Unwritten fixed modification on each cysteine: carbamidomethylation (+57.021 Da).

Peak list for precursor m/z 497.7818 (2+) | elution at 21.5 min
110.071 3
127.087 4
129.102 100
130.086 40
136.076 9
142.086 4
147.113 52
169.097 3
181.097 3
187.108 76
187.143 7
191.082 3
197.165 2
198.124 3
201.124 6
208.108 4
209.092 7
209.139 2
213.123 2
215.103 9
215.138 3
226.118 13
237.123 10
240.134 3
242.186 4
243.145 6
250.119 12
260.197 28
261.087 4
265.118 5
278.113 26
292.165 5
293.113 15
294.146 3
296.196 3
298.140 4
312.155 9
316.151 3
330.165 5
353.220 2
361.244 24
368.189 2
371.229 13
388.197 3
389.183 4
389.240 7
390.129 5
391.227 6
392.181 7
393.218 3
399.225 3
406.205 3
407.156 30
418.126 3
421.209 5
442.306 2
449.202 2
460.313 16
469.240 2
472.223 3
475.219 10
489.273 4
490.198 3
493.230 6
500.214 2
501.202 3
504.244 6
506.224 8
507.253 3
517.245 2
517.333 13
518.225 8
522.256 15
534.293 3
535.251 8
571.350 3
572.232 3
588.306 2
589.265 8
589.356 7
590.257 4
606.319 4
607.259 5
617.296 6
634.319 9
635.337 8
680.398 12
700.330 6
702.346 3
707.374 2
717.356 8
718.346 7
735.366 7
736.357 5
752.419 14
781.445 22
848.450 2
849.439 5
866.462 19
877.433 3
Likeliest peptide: KNYEVTIK (prob. 99%)
PTMs: none; Formula: C45H75N11O14; Mass error: -0.5 ppm; Observed mass: 993.549 Da
Fragment matches:
129.102: y1-H2O
147.113: y1
130.086: y1-NH3
407.156: NYE internal
260.197: y2
361.244: y3
866.462: y7
460.313: y4
752.419: y6
226.118: b2-NH3
136.076: imm(Y)
634.319: b5
312.155: EVT-H2O internal
535.251: b4
506.224: NYEV internal
717.356: b6-H2O
518.225: b4-NH3
392.181: YEV internal
718.346: b6-NH3
735.366: b6
589.356: y5
617.296: b5-NH3
493.230: YEVT internal
243.145: b2
330.165: EVT internal
849.439: y7-NH3
242.186: y2-H2O
489.273: prec-NH3(2+)
389.183: b3-NH3
406.205: b3
571.350: y5-H2O
388.197: b3-H2O
507.253: a4
442.306: y4-H2O
517.245: b4-H2O
368.189: b6(2+)
848.450: b7
707.374: a6
Apparently also in the isolation window: DVTYKELK (2+, m/z 498.27): b2 215.103, b3 316.151, y3 389.240, y4 517.333, y5 680.398, y6 781.445

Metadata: Recorded for this sample: run type: standard. The fragments were produced by HCD. Origin: chemical peptide synthesis.